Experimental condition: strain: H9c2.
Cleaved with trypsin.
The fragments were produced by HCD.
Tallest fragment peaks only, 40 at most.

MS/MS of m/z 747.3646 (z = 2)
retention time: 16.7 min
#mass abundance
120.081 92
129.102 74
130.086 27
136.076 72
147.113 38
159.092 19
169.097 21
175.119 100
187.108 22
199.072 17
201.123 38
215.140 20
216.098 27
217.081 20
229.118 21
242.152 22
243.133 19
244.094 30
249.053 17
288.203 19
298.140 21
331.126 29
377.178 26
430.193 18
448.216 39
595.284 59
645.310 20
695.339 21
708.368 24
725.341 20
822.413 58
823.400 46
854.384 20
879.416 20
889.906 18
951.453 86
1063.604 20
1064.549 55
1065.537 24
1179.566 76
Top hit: VSQDLENLFASDR [confident]
Modified residues: none; Formula: C63H100N18O24; Theoretical neutral mass: 1492.7158 Da; Matched intensity: 60%; Bond coverage: 10 of 12; Residues whose order the peaks leave open: V1-S2, S11-D12
Interpreted peaks:
ion	m/z
y1	175.119
immonium F	120.081
y8	951.453
y10	1179.566
y5	595.284
y7	822.413
y4	448.216
DL-CO internal	201.123
QD internal	244.094
SQD internal	331.126
SQ internal	216.098
y3	377.178
y6	708.368
b2	187.108
b3-NH3	298.140
DL internal	229.118
b2-H2O	169.097
y11-H2O²⁺	645.310
LE-CO internal	215.140
LE internal	243.133
b4	430.193